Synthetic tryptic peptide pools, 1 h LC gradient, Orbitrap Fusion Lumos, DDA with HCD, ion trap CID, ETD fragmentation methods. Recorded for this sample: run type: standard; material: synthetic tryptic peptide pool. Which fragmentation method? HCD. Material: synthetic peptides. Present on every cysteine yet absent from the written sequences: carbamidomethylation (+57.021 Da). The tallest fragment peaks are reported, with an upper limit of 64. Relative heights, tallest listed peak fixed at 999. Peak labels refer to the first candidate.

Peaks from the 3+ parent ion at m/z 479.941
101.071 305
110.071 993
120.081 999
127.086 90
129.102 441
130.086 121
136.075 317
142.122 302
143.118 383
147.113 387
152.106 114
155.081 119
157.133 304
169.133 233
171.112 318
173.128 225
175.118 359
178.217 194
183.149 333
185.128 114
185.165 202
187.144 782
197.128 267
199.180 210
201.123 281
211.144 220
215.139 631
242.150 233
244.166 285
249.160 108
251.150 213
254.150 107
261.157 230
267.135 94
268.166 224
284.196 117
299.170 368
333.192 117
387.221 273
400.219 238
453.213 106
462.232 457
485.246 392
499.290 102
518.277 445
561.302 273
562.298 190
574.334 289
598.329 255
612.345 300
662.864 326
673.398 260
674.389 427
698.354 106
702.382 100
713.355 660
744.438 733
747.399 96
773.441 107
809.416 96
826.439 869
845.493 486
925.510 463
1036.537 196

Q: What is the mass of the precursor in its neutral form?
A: 1436.801 Da, i.e. (m/z − 1.00728) × 3.

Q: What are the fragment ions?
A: 101.07: imm Q; 110.07: imm H; 129.10: y1-H2O; 130.09: y1-NH3; 147.11: y1; 187.14: a2; 197.13: b2-H2O; 215.14: b2; 244.17: a3; 254.15: b3-H2O; 261.16: y2; 299.17: internal GLQ; 400.22: internal TGLQ; 453.21: internal DLSH; 485.25: y4; 518.28: y9-H2O++; 598.33: y5; 612.35: y11++; 662.86: y12++; 713.36: y6; 809.42: y7-NH3; 826.44: y7; 925.51: y8; 1036.54: y9-NH3

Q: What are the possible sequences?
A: LTGLQVLDLSHNK
Confidence: 99%

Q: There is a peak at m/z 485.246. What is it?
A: The peak at m/z 485.246 is y4: the last 4 residues (SHNK), charge 1+.

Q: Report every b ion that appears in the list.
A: b2.

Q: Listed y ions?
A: y1, y2, y4, y5, y6, y7, y8, y11 and y12.